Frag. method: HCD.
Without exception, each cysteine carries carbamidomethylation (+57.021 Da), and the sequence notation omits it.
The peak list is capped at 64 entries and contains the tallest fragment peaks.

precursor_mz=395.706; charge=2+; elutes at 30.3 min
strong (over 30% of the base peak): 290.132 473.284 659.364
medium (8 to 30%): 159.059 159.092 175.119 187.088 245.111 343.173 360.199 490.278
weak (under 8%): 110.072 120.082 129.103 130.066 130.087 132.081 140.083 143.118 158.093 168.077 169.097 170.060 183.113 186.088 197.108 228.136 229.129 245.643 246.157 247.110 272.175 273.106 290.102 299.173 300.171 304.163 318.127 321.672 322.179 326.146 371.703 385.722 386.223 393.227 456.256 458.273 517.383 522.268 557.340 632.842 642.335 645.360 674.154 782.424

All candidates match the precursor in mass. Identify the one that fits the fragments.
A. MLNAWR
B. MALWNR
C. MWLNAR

MWLNAR (C). The counts of b and y ions that match are 2 for A, 2 for B and 6 for C.

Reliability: 99%
Marked peaks: y4 at 473.284, y5 at 659.364, a2 at 290.132, y3 at 360.199, y1 at 175.119, imm(W) at 159.092, y3-NH3 at 343.173, y5-NH3(2+) at 321.672, b2 at 318.127, y4-NH3 at 456.256, internal WL-CO at 272.175, y1-NH3 at 158.093, y5-NH3 at 642.335, y2-NH3 at 229.129, internal LNA at 299.173, internal NA at 186.088, y2 at 246.157, internal WL at 300.171, internal LN at 228.136